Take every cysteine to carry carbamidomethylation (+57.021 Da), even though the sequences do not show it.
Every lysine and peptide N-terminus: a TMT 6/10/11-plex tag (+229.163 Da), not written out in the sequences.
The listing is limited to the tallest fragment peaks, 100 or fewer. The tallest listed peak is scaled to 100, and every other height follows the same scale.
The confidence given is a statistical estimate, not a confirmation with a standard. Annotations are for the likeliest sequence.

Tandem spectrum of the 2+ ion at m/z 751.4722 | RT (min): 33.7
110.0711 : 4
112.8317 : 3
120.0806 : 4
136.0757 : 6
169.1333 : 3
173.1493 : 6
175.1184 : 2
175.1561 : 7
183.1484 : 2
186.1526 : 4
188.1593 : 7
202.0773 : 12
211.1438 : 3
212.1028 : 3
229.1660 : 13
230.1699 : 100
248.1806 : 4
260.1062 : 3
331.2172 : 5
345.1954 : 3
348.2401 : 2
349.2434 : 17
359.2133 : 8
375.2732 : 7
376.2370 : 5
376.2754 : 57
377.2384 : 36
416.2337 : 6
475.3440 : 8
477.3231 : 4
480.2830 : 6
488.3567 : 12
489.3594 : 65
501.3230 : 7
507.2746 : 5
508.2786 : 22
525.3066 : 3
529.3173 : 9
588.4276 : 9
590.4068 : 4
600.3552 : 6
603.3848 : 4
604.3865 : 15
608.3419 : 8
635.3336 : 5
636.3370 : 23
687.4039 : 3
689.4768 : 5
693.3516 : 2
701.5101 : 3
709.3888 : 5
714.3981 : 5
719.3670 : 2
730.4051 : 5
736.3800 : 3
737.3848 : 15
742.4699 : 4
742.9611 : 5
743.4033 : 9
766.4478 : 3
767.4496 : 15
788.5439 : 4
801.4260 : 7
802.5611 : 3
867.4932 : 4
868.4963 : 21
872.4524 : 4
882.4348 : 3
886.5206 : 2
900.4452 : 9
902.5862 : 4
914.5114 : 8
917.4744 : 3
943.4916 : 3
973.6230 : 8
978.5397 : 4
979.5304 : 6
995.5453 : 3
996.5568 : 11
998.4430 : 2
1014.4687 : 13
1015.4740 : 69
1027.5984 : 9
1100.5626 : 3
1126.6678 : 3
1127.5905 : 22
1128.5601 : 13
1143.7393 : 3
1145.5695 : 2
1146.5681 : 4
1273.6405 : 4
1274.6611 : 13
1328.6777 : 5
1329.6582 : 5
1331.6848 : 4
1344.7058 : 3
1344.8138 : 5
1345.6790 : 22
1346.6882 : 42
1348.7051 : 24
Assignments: 230.1699 [tag ion], 331.2172 [a1], 359.2133 [b1], 376.2754 [y1], 416.2337 [b2], 475.3440 [y2], 501.3230 [a3], 529.3173 [b3], 588.4276 [y3], 600.3552 [b4], 701.5101 [y4], 714.3981 [b5], 742.4699 [p-H2O 2+], 742.9611 [p-NH3 2+], 788.5439 [y5], 801.4260 [b6], 886.5206 [a7], 902.5862 [y6], 914.5114 [b7], 973.6230 [y7], 1027.5984 [b8], 1126.6678 [b9], 1143.7393 [y9]
Peptide call: EGIANSILVK, near certain, 99%
Mods: only the fixed ones | Chemical formula: C62[13C]8H122N14[15N]2O19 | Monoisotopic mass: 1500.9281 Da | Mass error: +1.1 ppm | Explained intensity: 28% | Bonds covered: 9 of 9 | Observed mass: 1500.930 Da
Probably mixed in: FMQTYDIK [z=2] - 489.3594 [y2], 508.2786 [b2], 604.3865 [y3], 636.3370 [b3], 737.3848 [b4], 767.4496 [y4], 868.4963 [y5], 900.4452 [b5], 996.5568 [y6], 1015.4740 [b6], 1127.5905 [y7], 1128.5601 [b7]

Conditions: Taxonomy: Chryseobacterium sp. P567. Sample conditions: strain: WX1; material: cells; time: 24 h; medium: doxycycline degradation medium. For digestion, trypsin was used. The peptide ions were fragmented by HCD; the mass spectrometer was Orbitrap Exploris 480.